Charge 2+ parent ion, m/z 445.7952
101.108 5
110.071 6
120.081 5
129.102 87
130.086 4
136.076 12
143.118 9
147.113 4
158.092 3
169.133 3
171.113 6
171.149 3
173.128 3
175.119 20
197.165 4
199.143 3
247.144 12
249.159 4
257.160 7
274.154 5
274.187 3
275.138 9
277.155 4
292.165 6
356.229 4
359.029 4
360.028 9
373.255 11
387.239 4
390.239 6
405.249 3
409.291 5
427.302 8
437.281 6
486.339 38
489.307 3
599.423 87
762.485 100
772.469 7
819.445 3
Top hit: KYILVVR [65%]; or KYLIVVR [35%]
The sequence fits with Ile and with Leu.
Precursor neutral mass: 889.576 Da
Interpreted peaks for the leading candidate: 101.108 a1, 136.076 imm Y, 158.092 y1-NH3, 171.149 int. VV-CO, 175.119 y1, 199.143 int. VV, 249.159 int. YI-CO, 257.160 y2-NH3, 274.154 b2-H2O, 274.187 y2, 275.138 b2-NH3, 277.155 int. YI, 292.165 b2, 356.229 y3-NH3, 373.255 y3, 387.239 b3-H2O, 390.239 int. YIL, 405.249 b3, 437.281 precursor-NH3(2+), 486.339 y4, 489.307 int. YILV, 599.423 y5, 762.485 y6

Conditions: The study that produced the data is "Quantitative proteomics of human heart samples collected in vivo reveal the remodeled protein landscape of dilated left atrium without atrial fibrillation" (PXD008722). The sample material stems from Homo sapiens. Deep label-free proteomics of cardiac biopsies taken during mitral valve surgery from patients with mitral valve regurgitation and dilated left atrium but no atrial fibrillation, comparing right atrium, left atrium and left ventricle. These runs cover only right atrial biopsies from three individuals, each pre-fractionated into 12 high-pH fractions. Experimental condition: material: right atrium biopsy; clinical group: mitral valve regurgitation; fraction: 5. Protease: trypsin. MS2 spectra: HCD, acquired on Q Exactive.